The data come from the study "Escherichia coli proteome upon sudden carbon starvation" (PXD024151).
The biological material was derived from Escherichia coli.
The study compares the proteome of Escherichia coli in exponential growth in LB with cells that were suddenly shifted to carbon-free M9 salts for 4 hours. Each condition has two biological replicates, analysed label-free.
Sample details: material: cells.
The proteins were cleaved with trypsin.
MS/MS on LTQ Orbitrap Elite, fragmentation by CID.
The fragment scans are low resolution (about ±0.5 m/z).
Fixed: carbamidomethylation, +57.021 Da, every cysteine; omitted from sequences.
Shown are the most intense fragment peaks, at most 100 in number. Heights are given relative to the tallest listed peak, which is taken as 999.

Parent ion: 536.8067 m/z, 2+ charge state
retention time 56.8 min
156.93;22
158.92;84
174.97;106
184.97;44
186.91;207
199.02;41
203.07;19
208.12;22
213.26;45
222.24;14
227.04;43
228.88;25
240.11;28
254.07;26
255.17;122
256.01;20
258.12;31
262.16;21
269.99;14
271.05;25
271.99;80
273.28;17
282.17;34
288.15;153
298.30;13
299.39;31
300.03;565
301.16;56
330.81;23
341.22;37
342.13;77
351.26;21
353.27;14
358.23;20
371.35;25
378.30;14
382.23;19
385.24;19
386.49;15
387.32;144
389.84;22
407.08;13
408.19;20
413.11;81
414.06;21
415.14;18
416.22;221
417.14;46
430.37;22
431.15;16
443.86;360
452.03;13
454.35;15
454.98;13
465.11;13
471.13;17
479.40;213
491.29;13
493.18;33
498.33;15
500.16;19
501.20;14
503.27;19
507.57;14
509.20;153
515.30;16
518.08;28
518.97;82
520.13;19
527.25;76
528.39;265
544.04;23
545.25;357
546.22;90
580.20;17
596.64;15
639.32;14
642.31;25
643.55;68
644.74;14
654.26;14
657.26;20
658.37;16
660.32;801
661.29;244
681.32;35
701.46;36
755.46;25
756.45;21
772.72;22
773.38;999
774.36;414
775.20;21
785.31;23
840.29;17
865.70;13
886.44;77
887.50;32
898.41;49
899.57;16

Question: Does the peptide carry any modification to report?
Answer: No modification to report.

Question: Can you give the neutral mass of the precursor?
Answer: In daltons, 1071.599, from (m/z − 1.00728) × 2.

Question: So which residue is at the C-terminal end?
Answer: Arginine, written R.

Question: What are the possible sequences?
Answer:
#1 DAILDEKIR (0.99)

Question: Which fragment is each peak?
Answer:
a2	158.92
y1	174.97
b2	186.91
y2-17	271.05
a3	271.99
y2	288.15
b3	300.03
y6(2+)	387.32
b4	413.11
b4 13C	414.06
y3	416.22
y3 13C	417.14
y7(2+)	443.86
y8(2+)	479.40
y4-18	527.25
y4	545.25
y4 13C	546.22
y5-18	642.31
b6	657.26
y5	660.32
y5 13C	661.29
y6	773.38
y6 13C	774.36
b7	785.31
y7	886.44
y7 13C	887.50
b8	898.41
b8 13C	899.57

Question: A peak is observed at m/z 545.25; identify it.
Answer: m/z 545.25 = y4; the last 4 residues (EKIR), charge 1+.

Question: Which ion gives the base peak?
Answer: The m/z 773.38 peak is y6, meaning the last 6 residues (LDEKIR), charge 1+.

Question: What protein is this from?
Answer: Mannitol-1-phosphate 5-dehydrogenase (mtlD, Q8XDG9), residues 237 to 245.

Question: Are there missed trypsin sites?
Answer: Yes: after K7 (1 in all).